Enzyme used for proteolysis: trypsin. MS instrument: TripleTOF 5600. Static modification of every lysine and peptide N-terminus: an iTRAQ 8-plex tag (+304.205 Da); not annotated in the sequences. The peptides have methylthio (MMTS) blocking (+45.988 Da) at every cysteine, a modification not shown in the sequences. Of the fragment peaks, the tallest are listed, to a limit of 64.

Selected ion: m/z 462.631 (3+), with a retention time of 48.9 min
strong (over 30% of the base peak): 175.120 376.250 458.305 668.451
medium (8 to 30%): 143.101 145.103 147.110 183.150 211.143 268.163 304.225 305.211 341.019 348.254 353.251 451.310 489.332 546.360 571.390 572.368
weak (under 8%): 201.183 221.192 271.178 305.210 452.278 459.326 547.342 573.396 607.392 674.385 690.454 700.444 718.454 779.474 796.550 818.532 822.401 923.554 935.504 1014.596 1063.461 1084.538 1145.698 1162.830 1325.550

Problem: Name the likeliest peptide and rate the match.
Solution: ALTQPLGLLR
Estimated confidence: 0.99

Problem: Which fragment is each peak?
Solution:
- 175.120: y1
- 458.305: y4
- 571.390: y5
- 668.451: y6
- 376.250: b1
- 489.332: b2
- 718.454: b4
- 271.178: y2-NH3
- 779.474: y7-NH3
- 572.368: b3-H2O
- 348.254: a1
- 183.150: internal PL-CO
- 211.143: internal PL
- 268.163: internal PLG
- 305.211: cleaved tag

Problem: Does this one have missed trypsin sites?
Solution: There are none.

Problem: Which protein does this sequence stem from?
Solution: Myeloid-associated differentiation marker (MYADM, Q96S97), residues 31 to 40.

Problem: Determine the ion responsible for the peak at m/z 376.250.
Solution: You are looking at b1 at m/z 376.250, which corresponds to the first residue (A), charge 1+.